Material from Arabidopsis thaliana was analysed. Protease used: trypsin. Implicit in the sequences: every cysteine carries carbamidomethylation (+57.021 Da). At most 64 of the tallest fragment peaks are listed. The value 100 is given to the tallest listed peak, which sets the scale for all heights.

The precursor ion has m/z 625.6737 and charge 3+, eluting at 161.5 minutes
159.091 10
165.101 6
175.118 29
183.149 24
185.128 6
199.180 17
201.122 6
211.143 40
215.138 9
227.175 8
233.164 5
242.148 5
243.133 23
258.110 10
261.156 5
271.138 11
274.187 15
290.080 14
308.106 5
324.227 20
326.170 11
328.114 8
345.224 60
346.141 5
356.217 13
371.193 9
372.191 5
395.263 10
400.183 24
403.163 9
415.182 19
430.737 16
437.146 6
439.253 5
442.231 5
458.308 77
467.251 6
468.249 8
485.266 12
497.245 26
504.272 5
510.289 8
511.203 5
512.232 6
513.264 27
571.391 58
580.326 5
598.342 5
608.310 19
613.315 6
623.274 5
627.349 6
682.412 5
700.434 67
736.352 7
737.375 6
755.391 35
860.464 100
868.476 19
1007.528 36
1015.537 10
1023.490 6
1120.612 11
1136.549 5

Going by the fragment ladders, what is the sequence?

Neutral mass 1873.999 Da (precursor m/z 625.6737, 3+).

From a start of water plus a proton (19.018), the y ions read from the C-terminal end:
y1 175.118: +156.100 = R
y2 274.187: +99.069 = V
y3 345.224: +71.037 = A
y4 458.308: +113.084 = L/I
y5 571.391: +113.083 = L/I
y6 700.434: +129.043 = E
y7 860.464: +160.030 = C(+57.02)
y8 1007.528: +147.064 = F
y9 1120.612: +113.084 = L/I
What remains between the final y ion and the whole peptide (MH+)? 754.39 = a gap that this step does not resolve

Series: b; read from: N-terminus; start: a proton (1.007):
b 271.138: +270.131 = maybe N + R; order not shown
b 400.183: +129.045 = E
b 513.264: +113.081 = L/I
b 755.391: +242.127 = maybe E + L/I, or K + N; order not shown
b 868.476: +113.085 = L/I
b 1015.537: +147.061 = F

That gives [gap 270.131]EL[gap 242.127]LFCELLAVR; these steps do not settle the rest. Any L could be I.

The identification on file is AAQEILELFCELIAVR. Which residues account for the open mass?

270.131 Da is AAQ, whose residues add up to 270.133.
242.127 Da is LE, whose residues add up to 242.127.
Calculated mass 1873.997 Da; observed 1873.999 Da.

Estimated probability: 99%
Peak annotations: 860.46: y7 | 458.31: y4 | 700.43: y6 | 345.22: y3 | 571.39: y5 | 1007.53: y8 | 755.39: b7 | 175.12: y1 | 513.26: b5 | 400.18: b4 | 243.13: internal EI | 868.48: b8 | 199.18: internal IL-CO | 430.74: y7^2 | 274.19: y2 | 290.08: internal CE | 356.22: internal EIL | 1120.61: y9 | 271.14: b3 | 1015.54: b9 | 258.11: internal QE | 215.14: internal EI-CO | 371.19: internal QEI | 403.16: internal CEL | 227.18: internal IL | 185.13: internal IA | 437.15: internal FCE | 737.38: b7-H2O | 308.11: internal FC | 442.23: internal AQEI | 504.27: y8^2